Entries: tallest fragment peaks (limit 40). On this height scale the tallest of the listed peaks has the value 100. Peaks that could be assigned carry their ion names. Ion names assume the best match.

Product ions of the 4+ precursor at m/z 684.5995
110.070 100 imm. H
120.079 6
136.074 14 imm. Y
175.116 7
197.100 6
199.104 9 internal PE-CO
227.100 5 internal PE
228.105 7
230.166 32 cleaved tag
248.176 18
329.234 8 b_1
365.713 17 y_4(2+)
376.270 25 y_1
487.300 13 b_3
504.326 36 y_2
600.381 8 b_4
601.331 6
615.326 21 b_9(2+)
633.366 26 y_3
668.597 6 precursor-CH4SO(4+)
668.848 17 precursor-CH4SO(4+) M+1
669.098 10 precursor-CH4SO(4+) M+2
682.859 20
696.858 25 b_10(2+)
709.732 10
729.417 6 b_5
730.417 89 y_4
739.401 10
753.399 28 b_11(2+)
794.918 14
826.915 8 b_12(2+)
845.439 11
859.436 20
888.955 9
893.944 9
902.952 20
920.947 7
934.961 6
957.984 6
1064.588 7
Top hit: [TMT6plex]-VSALERESQYLM[Oxidation]ESHPEQK[TMT6plex], probability 99%
Modifications: a TMT 6/10/11-plex tag on the N-terminus, oxidation on M12 and a TMT 6/10/11-plex tag on K19
Calculated mass: 2734.4002 Da
Error: -11.4 ppm
Matched intensity: 72%
Cleavages seen: 12 of 18
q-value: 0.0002
Source protein: Spectrin beta chain, erythrocytic (Sptb, P15508)
Position in protein: 1003-1021
Stretches of unproven order: S2-A3, R6-Q9, E13-H15

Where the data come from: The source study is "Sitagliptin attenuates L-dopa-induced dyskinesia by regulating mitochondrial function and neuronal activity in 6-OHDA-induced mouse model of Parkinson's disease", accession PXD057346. The sample was sourced from Mus musculus. Sample details: run type: fraction series; material: striatum; mixed conditions: vehicle + L-dopa and sitagliptin + L-dopa; fraction: fraction 11. The proteins were cleaved with trypsin. How were the spectra acquired? On Orbitrap Exploris 240, using HCD.